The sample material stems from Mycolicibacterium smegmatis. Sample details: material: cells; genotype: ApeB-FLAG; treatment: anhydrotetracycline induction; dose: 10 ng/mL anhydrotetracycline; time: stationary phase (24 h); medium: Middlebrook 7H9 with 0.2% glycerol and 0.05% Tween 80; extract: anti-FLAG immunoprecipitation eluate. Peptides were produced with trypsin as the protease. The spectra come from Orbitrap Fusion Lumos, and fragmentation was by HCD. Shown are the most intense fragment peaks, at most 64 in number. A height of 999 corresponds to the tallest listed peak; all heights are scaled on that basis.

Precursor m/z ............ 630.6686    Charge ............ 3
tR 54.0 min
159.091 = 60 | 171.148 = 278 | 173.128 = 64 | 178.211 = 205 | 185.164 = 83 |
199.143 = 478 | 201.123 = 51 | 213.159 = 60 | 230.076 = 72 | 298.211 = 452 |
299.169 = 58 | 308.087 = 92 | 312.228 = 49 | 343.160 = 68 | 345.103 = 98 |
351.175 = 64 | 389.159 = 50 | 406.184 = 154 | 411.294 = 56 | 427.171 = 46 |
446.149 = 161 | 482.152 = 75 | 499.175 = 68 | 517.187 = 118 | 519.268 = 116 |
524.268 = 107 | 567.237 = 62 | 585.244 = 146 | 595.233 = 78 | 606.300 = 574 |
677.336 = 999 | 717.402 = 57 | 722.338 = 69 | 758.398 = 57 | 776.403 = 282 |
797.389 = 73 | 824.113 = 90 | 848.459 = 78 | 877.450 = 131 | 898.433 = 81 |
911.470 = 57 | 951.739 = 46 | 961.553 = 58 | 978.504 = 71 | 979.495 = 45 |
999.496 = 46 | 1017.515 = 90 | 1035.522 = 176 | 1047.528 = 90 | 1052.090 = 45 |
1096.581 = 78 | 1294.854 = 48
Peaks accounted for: [(159.091, "immonium W"), (171.148, "a2"), (173.128, "internal TV-CO"), (185.164, "internal VL-CO"), (199.143, "b2"), (201.123, "internal TV"), (213.159, "internal VL"), (298.211, "b3"), (312.228, "internal VVL"), (389.159, "y3-NH3"), (406.184, "y3"), (411.294, "b4"), (519.268, "y4"), (606.300, "y5"), (677.336, "y6"), (758.398, "y7-H2O"), (776.403, "y7"), (877.450, "y8"), (978.504, "y9"), (1017.515, "y10-H2O"), (1035.522, "y10"), (1096.581, "b12-H2O")]
Match: VVVLGGGSWGTTVASIC[Carbamidomethyl]AR (very high, 99%)
Mods: carbamidomethylation on C17
Elemental formula: C82H136N24O25S
Monoisotopic mass: 1888.9829 Da
Error: +0.6 ppm
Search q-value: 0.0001
From protein: Glycerol-3-phosphate dehydrogenase [NAD(P)+] (gpsA, A0QRJ6)
Position in protein: 10-28
Protein's organism: Mycolicibacterium smegmatis
Neutral mass: 1888.984 Da
Residues the ladder does not order: G5-W9, C17-R19